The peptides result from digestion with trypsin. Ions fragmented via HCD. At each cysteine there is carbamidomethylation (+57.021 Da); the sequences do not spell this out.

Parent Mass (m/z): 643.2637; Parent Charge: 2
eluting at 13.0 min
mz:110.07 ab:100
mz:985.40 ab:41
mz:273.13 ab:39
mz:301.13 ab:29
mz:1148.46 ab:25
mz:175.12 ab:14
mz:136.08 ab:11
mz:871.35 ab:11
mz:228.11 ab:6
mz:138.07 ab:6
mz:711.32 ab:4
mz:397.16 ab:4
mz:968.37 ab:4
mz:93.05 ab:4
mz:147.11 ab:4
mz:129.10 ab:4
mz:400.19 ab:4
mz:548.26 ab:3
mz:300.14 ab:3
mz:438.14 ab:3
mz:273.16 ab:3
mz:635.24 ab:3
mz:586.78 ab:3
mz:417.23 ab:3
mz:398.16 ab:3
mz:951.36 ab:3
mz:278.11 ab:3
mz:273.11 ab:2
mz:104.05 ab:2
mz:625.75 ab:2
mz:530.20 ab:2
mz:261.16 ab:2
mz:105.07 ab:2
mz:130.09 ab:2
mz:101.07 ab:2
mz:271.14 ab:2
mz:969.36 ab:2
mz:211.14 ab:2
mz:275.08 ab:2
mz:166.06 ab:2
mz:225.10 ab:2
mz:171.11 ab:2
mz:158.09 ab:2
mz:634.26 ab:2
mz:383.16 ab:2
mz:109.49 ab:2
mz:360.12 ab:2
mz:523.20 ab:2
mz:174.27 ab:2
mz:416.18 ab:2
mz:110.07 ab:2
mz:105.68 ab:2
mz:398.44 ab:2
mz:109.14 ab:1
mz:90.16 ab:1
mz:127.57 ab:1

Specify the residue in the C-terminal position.
Arginine, symbol R.

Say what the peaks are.
imm. Q: 101.07
imm. M: 104.05
imm. H: 110.07
imm. Y: 136.08
y1-NH3: 158.09
y1: 175.12
a2: 273.13
internal NC: 275.08
internal YN: 278.11
b2: 301.13
b3-H2O: 397.16
y3-NH3: 400.19
y3: 417.23
internal YNC: 438.14
y4: 548.26
parent-H2O^2: 634.26
y5: 711.32
y6: 871.35
y7-NH3: 968.37
y7: 985.40
y8: 1148.46

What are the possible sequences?
HYNCYMNQR
Assignment confidence: firm, 99%

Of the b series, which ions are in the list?
b2.

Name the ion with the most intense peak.
Peak at m/z 110.07, assigned imm. H: the immonium ion of histidine.